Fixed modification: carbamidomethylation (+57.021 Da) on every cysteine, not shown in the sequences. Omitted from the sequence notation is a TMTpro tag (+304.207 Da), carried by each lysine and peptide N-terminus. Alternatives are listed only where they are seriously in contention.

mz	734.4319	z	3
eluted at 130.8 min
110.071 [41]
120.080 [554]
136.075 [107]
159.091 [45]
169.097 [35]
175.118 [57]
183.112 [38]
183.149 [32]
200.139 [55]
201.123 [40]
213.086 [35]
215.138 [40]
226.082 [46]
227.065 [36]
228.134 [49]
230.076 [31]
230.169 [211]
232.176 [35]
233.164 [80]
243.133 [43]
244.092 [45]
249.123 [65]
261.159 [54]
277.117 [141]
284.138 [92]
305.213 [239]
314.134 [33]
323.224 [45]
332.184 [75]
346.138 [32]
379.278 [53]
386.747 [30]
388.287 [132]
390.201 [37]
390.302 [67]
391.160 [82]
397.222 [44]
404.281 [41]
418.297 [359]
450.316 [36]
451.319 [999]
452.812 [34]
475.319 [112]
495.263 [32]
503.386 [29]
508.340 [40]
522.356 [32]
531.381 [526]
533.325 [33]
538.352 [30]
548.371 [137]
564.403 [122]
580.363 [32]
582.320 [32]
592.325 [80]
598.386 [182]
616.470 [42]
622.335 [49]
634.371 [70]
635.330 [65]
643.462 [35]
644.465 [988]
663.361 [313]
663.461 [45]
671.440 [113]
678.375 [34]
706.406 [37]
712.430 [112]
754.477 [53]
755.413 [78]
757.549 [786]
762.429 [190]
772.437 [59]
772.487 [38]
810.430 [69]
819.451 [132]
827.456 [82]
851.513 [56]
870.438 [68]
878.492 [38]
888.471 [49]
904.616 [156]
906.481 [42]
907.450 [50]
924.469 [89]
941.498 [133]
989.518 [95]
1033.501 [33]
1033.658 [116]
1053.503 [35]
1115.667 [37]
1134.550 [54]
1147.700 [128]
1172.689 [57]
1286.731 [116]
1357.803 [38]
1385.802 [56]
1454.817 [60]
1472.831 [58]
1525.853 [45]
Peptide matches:
- LLIIFENINDNFK (0.99)
Mods: only the fixed ones
Calculated monoisotopic mass: 2200.2753 Da
Precursor mass error: -0.6 ppm
Backbone bonds with an ion: 12 of 12
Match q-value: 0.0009
Protein: Armadillo repeat-containing X-linked protein 3 (Armcx3, Q8BHS6)
Residues: 305-317
Taxon: Mus musculus
Observed mass: 2200.274 Da
Order taken from the database: none
Peak assignments:
451.319 → y1 +K
598.386 → y2 +F
712.430 → y3 +N
827.456 → y4 +D
941.498 → y5 +N
418.297 → b1 +L
531.381 → b2 +L
644.465 → b3 +I
757.549 → b4 +I
904.616 → b5 +F
1033.658 → b6 +E
1147.700 → b7 +N
810.430 → y4-NH3
924.469 → y5-NH3
1357.803 → b9-NH3
1472.831 → b10-NH3
390.302 → a1
503.386 → a2
616.470 → a3
200.139 → internal NI-CO
226.082 → internal EN-H2O
228.134 → internal NI
230.076 → internal ND
233.164 → internal IF-CO
244.092 → internal EN
249.123 → internal FE-CO
261.159 → internal IF
277.117 → internal FE
390.201 → internal IFE
391.160 → internal FEN
120.080 → imm(F)
305.213 → intact tag

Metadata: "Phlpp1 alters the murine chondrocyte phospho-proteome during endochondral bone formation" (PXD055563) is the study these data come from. Taxon: Mus musculus. Conditions of this sample: material: chondrocytes; extract: total protein (unenriched); fraction: 12. Digest: trypsin. Spectra were acquired on Orbitrap Fusion Lumos.